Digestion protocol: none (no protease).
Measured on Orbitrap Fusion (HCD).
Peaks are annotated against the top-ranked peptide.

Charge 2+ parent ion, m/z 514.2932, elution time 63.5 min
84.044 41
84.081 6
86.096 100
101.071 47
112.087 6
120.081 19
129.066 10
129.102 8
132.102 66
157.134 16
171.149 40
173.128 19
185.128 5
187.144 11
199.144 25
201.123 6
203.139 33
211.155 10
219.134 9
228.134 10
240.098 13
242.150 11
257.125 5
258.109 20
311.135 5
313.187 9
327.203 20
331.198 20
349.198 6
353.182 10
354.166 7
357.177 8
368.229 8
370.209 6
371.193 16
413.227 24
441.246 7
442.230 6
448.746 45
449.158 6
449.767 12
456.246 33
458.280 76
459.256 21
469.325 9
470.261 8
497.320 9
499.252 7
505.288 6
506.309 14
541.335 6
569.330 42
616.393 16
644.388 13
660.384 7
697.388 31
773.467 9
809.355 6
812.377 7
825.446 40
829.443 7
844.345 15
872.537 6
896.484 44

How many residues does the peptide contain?
It has 9 residues.

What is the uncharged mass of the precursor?
The calculation (m/z − 1.00728) × 2 returns 1026.572 Da.

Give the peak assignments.
y1	132.10
y2	203.14
y3	331.20
y4	459.26
y7	829.44
b2	199.14
b3	327.20
b4	456.25
b5	569.33
b6	697.39
b7	825.45
b8	896.48
y2-H2O	185.13
y3-H2O	313.19
y4-H2O	441.25
y4-NH3	442.23
a2	171.15
a5	541.34
parent-H2O²⁺	505.29
int. VQ	228.13
int. QE-H2O	240.10
int. LQ	242.15
int. QQ	257.13
int. QE	258.11
int. QEL-H2O	353.18
int. VQE	357.18
int. LQQ	370.21
int. QEL	371.19
int. VQEL	470.26
int. QELQ	499.25
immonium E-H2O	84.04
immonium L/I	86.10
immonium Q	101.07

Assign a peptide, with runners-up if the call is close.
VVQELQQAI
Reliability: 0.99

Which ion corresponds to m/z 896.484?
m/z 896.484, ion b8, the first 8 residues (VVQELQQA), charge 1+.